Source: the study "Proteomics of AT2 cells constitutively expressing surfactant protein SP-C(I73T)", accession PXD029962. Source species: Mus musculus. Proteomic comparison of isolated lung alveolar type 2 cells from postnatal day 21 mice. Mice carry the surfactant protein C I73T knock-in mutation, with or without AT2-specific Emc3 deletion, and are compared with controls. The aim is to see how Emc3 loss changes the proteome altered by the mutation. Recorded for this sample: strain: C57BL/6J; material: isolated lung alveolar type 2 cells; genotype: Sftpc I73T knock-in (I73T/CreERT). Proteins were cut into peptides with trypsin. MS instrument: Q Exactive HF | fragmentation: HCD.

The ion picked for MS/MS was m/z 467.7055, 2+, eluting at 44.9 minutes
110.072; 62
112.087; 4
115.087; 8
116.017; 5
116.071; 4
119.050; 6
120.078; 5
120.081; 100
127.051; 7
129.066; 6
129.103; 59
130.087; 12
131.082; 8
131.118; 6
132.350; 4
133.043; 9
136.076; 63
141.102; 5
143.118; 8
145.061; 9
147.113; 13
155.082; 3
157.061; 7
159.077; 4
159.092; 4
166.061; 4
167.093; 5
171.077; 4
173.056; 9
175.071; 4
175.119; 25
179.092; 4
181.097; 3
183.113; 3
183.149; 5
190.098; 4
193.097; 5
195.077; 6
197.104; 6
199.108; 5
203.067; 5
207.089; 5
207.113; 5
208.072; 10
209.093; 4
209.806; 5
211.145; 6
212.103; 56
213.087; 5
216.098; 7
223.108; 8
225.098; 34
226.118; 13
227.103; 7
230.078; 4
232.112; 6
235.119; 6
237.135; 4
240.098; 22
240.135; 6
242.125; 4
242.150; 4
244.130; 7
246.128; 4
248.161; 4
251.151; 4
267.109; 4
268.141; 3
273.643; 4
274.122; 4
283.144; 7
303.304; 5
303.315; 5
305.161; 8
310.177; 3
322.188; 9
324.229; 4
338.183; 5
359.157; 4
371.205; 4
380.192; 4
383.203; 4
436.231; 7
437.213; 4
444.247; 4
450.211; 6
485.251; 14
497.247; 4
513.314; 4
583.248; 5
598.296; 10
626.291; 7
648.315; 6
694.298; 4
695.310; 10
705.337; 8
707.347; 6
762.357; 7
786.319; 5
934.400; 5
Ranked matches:
#1 DGGGYYFR (0.90)
PTMs: none
Calculated monoisotopic mass: 933.3981 Da
Mass error: -1.7 ppm
Cleavages seen: 6 of 7
Organism: Mus musculus
Neutral mass: 933.396 Da
Residues whose order the peaks leave open: D1-G2
Assignments:
| m/z | ion |
|---|---|
| 112.087 | immonium R-NH3 |
| 120.081 | immonium F |
| 136.076 | immonium Y |
| 145.061 | a2 |
| 173.056 | b2 |
| 175.119 | y1 |
| 230.078 | b3 |
| 305.161 | y2-NH3 |
| 322.188 | y2 |
| 485.251 | y3 |
| 648.315 | y4 |
| 705.337 | y5 |
| 762.357 | y6 |